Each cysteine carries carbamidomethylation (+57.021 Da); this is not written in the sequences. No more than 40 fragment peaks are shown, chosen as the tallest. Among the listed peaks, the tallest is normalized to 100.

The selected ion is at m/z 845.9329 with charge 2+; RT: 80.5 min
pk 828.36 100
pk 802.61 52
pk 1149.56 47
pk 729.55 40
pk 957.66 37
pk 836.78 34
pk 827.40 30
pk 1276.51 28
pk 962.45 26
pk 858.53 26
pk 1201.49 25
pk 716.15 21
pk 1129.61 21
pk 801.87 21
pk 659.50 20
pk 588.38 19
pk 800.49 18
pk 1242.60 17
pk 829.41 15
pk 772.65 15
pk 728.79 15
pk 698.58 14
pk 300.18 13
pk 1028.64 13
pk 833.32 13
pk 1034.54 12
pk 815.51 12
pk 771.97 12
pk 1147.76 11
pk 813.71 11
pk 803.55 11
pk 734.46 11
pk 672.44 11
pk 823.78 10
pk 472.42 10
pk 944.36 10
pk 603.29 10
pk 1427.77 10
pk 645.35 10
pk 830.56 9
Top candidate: EGYVLTAVEGTVGDFK(+6.02)
Confidence: 99%
Modifications: a heavy SILAC label on K16 | Chemical formula: C70[13C]6H117N17O26 | Mass error: -2.6 ppm | Intensity explained: 44% | Bonds covered: 10 of 15 | Measured neutral mass: 1689.851 Da | Order not shown by the fragments: E1-V4, T11-V12, F15-K16
Ion assignments: 300.18: y2; 472.42: y4; 672.44: y6; 729.55: y7; 858.53: y8; 957.66: y9; 1028.64: y10; 1129.61: y11; 1242.60: y12; 734.46: b7; 833.32: b8; 962.45: b9; 1276.51: b13; 772.65: y15-H2O²⁺; 645.35: b6-H2O; 815.51: b8-H2O; 944.36: b9-H2O; 1201.49: b12-H2O; 836.78: prec-H2O²⁺

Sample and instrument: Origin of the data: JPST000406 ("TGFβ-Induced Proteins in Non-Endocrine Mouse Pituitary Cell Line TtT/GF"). Sampled organism(s): Mus musculus. Sample details: strain: TtT/GF; material: cultured cells; silac mix: vehicle (light) and SB431542 TGFβ receptor I inhibitor (heavy); fraction: fraction 2. Peptides were produced with trypsin as the protease. Mass spectrometer: LTQ Orbitrap. Fragment tolerance: 0.5 m/z.